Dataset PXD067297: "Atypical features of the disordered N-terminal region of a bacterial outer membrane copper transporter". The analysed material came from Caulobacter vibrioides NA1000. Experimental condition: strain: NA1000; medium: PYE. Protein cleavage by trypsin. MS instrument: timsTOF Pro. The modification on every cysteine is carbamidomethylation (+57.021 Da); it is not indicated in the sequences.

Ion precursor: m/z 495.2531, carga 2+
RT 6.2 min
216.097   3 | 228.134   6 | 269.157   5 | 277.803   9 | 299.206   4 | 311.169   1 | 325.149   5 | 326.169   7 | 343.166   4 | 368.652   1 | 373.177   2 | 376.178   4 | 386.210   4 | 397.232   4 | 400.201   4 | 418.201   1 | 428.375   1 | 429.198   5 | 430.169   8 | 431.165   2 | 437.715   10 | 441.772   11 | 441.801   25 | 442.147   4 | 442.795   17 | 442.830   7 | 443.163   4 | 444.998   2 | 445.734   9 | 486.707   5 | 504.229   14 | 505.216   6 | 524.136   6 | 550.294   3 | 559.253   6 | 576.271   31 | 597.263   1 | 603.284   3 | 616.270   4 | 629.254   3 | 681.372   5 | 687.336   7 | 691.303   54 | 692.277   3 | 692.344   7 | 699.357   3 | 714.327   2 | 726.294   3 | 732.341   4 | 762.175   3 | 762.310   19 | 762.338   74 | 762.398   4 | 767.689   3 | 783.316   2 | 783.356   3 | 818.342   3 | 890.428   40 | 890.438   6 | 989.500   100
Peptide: VKADASDAGR (prob. 99%)
Modifications: none; Monoisotopic mass: 988.4938 Da; Precursor mass error: -2.1 ppm; Protein: DNA primase (dnaG, A0A0H3CCD7); Residues: 431-440
Peak identities: 299.206 [b3], 400.201 [y4-H2O], 418.201 [y4], 559.253 [y6-NH3], 576.271 [y6], 687.336 [b7], 691.303 [y7], 762.338 [y8], 890.428 [y9], 989.500 [parent]